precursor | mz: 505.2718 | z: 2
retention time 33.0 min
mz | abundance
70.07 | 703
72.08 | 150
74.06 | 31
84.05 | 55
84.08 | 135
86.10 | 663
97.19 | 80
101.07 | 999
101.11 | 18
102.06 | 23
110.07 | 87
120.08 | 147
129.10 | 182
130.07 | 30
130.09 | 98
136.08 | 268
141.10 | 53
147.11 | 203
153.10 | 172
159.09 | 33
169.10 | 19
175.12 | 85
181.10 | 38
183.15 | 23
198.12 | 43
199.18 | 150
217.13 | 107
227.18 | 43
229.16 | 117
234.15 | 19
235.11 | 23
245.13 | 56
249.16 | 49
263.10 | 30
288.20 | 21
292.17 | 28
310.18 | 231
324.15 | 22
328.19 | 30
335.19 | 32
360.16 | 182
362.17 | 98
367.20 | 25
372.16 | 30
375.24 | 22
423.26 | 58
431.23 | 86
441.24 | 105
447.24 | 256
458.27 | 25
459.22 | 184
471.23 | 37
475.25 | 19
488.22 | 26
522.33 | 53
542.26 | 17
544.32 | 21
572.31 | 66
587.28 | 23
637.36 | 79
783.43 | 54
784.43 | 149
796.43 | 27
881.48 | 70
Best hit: (cam)-APFDVLYK
Probability correct: 90%
Molecular formula: C49H72N10O13 | Intensity explained: 75% | Bonds covered: 7 of 7 | Precursor neutral mass: 1008.529 Da | Residues whose order the peaks leave open: none
Peak assignments: imm. P at 70.07, imm. V at 72.08, imm. K-NH3 at 84.08, imm. L/I at 86.10, a1 at 101.07, imm. K at 101.11, imm. F at 120.08, y1-H2O at 129.10, y1-NH3 at 130.09, imm. Y at 136.08, y1 at 147.11, a2 at 198.12, internal PF-CO at 217.13, internal FD-CO at 235.11, internal PF at 245.13, internal FD at 263.10, y2-H2O at 292.17, y2 at 310.18, internal DVL at 328.19, internal PFD at 360.16, internal FDV at 362.17, y3 at 423.26, y7^2 at 441.24, internal PFDV at 459.22, internal FDVL at 475.25, b4 at 488.22, y4 at 522.33, internal PFDVL at 572.31, b5 at 587.28, y5 at 637.36, y6 at 784.43, y7 at 881.48

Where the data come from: Enzyme used for proteolysis: trypsin. The data come from Q Exactive HF.